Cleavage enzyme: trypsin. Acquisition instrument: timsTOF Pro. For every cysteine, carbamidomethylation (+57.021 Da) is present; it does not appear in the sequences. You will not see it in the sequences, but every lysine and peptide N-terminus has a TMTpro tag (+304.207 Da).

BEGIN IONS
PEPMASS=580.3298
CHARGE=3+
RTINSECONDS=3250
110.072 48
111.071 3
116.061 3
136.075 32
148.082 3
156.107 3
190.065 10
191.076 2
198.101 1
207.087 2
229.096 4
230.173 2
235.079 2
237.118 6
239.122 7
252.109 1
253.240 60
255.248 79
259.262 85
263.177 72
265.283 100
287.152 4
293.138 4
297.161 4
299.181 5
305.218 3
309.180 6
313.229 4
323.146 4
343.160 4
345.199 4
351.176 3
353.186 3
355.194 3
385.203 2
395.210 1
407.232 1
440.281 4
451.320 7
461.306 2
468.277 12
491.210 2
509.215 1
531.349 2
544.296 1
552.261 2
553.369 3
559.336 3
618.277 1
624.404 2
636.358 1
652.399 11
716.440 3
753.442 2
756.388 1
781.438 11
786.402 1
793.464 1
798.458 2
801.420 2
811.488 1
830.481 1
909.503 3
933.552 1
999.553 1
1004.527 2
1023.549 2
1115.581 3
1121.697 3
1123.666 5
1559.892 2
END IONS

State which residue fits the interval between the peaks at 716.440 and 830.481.
Gap: 114.041 | Match: asparagine (N) | Residue mass: 114.043

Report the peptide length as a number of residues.
9 residues in total.

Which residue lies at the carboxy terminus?
K (lysine).

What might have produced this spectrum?
YLAEQNHQK
ID confidence: 0.99

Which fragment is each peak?
451.320: y1
716.440: y3
830.481: y4
544.296: y6²⁺
636.358: y8²⁺
468.277: b1
652.399: b3
781.438: b4
909.503: b5
1023.549: b6
407.232: y4-NH3²⁺
440.281: a1
553.369: a2
624.404: a3
509.215: int. EQNH
110.072: immonium H
136.075: immonium Y

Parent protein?
Prosaposin (Psap, A0A9J7J6G5), residues 144 to 152; it is shared, with other genes numbering 1.

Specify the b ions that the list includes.
b1, b3, b4, b5 and b6.

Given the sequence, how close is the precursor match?
Referenced to the computed m/z of 580.3292, the error is +1.0 ppm.

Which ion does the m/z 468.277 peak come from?
m/z 468.277 is labelled b1, which refers to the first residue (Y), charge 1+.